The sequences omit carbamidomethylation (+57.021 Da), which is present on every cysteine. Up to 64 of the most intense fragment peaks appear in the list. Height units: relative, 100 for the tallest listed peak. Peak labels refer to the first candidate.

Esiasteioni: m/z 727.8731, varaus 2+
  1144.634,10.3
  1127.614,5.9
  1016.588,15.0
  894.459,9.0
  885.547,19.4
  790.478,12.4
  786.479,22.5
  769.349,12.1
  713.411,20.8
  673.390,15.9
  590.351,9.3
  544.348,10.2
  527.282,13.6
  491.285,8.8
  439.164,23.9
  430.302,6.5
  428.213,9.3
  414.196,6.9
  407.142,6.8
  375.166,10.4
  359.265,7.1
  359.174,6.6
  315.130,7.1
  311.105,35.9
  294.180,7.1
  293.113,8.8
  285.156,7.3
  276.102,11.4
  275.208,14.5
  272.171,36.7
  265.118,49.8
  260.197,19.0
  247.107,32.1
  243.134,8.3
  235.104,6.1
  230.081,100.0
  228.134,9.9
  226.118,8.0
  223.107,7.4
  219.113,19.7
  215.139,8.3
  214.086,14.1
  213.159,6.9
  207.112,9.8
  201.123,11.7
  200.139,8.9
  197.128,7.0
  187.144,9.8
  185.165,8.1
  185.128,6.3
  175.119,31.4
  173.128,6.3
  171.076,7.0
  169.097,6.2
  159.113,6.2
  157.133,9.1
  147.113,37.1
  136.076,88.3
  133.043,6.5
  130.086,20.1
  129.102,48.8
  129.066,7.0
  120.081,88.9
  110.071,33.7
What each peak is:
| m/z | ion |
|---|---|
| 129.10 | y1-H2O |
| 130.09 | y1-NH3 |
| 136.08 | immonium Y |
| 147.11 | y1 |
| 247.11 | b2-CH4SO |
| 260.20 | y2 |
| 285.16 | internal NAV |
| 311.11 | b2 |
| 315.13 | internal ENA |
| 359.17 | internal QMV |
| 359.27 | y3 |
| 375.17 | b3-CH4SO |
| 407.14 | internal M[Oxidation]QM |
| 414.20 | internal ENAV |
| 428.21 | internal IENA |
| 430.30 | y4 |
| 439.16 | b3 |
| 544.35 | y5 |
| 673.39 | y6 |
| 786.48 | y7 |
| 885.55 | y8 |
| 1016.59 | y9 |
| 1127.61 | y10-NH3 |
| 1144.63 | y10 |
Peptide candidates:
- YM[Oxidation]QMVIENAVIK: 0.99
Cleavages seen: 10 of 11; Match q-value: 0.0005; Neutral mass: 1453.732 Da; Stretches of unproven order: Y1-M2

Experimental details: The study's record names Spodoptera frugiperda and Trichoplusia ni. Conditions of this sample: strain: Sf21; material: cells; extract: tryptic peptides, high pH reversed-phase prefractionated; method: MaxQuant Andromeda peak list, HCD FTMS. Digestion of the proteins employed trypsin. Charge deconvolution was applied to those fragments whose charge was readable.